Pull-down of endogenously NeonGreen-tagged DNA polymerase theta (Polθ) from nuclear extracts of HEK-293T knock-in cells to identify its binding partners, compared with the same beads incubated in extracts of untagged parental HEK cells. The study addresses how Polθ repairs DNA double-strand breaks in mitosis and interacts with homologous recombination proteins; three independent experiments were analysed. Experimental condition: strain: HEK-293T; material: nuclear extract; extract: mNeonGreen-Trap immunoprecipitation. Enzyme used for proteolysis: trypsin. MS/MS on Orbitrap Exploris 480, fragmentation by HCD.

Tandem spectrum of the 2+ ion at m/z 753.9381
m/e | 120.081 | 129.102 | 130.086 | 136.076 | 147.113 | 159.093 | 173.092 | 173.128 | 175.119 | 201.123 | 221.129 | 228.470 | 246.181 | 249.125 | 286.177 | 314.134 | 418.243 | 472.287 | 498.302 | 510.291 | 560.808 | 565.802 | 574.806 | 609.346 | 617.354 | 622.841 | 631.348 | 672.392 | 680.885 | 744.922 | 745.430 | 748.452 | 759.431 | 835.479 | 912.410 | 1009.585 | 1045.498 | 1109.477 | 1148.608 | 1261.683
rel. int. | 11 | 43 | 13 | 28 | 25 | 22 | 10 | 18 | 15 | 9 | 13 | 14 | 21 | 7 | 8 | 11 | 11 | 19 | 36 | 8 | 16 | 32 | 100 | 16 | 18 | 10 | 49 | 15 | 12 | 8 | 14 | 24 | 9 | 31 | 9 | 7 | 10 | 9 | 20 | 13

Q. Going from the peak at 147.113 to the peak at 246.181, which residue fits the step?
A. For a gap of 99.068, the match is valine (V), with residue mass 99.068.

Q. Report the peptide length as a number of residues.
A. Number of residues: 13.

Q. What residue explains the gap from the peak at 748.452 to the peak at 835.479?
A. A residue mass of 87.032, that of serine (S), matches the observed gap of 87.027.

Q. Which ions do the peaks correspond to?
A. {"147.113": "y1+", "246.181": "y2+", "672.392": "y6+", "759.431": "y7+", "498.302": "b4+", "748.452": "b6+", "835.479": "b7+", "418.243": "b7++", "510.291": "b9++", "1148.608": "b10+", "574.806": "b10++", "1261.683": "b11+", "631.348": "b11++", "680.885": "b12++", "129.102": "y1-H2O+", "130.086": "y1-NH3+", "565.802": "b10-H2O++", "622.841": "b11-NH3++", "744.922": "p-H2O++", "745.430": "p-NH3++", "314.134": "PSE internal"}

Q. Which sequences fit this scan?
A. {"RLIDLHSPSEIVK": 0.99}

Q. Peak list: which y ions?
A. y1, y2, y6 and y7.

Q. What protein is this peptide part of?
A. Small ribosomal subunit protein uS10 (RPS20, P60866), residues 87 to 99.

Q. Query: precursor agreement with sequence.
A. Against the calculated m/z of 753.9356, the error is +3.4 ppm.